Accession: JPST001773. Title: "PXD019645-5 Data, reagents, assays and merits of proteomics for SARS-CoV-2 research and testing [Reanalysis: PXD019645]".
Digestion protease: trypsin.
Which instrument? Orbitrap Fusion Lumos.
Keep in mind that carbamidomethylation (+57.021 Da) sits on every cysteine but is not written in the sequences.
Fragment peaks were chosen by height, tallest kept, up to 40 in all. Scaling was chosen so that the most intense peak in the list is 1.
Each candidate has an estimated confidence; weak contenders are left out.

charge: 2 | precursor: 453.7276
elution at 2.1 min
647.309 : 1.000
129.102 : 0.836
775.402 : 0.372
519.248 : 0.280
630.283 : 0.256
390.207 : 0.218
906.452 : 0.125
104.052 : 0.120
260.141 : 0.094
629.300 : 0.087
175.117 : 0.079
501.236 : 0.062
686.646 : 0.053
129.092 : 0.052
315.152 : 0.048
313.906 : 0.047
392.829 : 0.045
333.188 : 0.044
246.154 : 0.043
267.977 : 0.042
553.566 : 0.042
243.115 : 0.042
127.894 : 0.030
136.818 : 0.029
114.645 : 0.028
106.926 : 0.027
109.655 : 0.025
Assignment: MKQEGSAR
Reliability: 0.99
Explained intensity: 67%; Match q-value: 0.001; Neutral mass: 905.441 Da
Ions assigned: 104.052 immonium M, 175.117 y1, 243.115 b2-NH3, 246.154 y2, 260.141 b2, 315.152 y6-H2O 2+, 333.188 y3, 390.207 y4, 501.236 y5-H2O, 519.248 y5, 629.300 y6-H2O, 630.283 y6-NH3, 647.309 y6, 775.402 y7